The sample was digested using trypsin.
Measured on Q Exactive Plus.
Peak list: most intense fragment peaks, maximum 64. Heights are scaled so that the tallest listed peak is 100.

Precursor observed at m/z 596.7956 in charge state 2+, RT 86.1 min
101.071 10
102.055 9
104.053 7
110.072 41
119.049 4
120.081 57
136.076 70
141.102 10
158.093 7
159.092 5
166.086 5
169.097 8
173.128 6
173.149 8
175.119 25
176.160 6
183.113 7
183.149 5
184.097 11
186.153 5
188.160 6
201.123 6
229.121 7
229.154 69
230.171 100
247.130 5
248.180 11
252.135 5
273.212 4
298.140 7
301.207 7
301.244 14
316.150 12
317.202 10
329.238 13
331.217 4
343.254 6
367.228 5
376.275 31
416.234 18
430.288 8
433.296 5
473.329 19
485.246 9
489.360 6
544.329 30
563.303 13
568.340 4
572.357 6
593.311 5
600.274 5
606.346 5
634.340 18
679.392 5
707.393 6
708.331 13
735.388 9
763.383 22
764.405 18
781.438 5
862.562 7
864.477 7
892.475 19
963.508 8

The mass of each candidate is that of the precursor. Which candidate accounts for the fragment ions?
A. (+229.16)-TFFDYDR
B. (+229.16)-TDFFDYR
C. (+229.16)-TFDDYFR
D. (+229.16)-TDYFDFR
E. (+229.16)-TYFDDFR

Answer: C
Match counts for b and y ions: 2 for A, 4 for B, 6 for C, 2 for D and 2 for E.

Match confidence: 85%
Peak annotations:
* 175.119 = y1
* 485.246 = y3
* 600.274 = y4
* 331.217 = b1
* 593.311 = b3
* 708.331 = b4
* 158.093 = y1-NH3
* 120.081 = imm. F
* 136.076 = imm. Y
* 230.171 = intact tag